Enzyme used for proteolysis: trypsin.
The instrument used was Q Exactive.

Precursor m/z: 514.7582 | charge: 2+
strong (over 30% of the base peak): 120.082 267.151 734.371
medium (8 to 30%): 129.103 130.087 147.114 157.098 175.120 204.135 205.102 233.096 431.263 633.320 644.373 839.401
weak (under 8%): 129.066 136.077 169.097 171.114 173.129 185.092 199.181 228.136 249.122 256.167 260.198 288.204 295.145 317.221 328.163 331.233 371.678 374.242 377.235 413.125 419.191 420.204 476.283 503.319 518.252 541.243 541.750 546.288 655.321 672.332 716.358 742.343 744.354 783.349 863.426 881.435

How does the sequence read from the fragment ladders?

For the precursor at m/z 514.7582 in charge state 2+, the neutral mass is 1027.502 Da.

We read the y series from the C-terminus, starting from water plus a proton (19.018):
y1 147.114: +128.096 = K
y2 204.135: +57.021 = G
y3 317.221: +113.086 = L/I
y4 374.242: +57.021 = G
y5 431.263: +57.021 = G
y6 546.288: +115.025 = D
y7 633.320: +87.032 = S
y8 734.371: +101.051 = T
y9 881.435: +147.064 = F
Interval from the last y ion to the full peptide (MH+): 147.07 = F

The peptide assignment is FFTSDGGLGK, for which the calculated mass is 1027.497 Da. Caveat: nothing in these steps tells L from I.

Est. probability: 99%
Fragment matches:
147.114,y1
204.135,y2
317.221,y3
374.242,y4
431.263,y5
546.288,y6
633.320,y7
734.371,y8
881.435,y9
295.145,b2
129.103,y1-H2O
130.087,y1-NH3
716.358,y8-H2O
863.426,y9-H2O
267.151,a2
171.114,int(GL)
228.136,int(GGL)
249.122,int(FT)
120.082,F immonium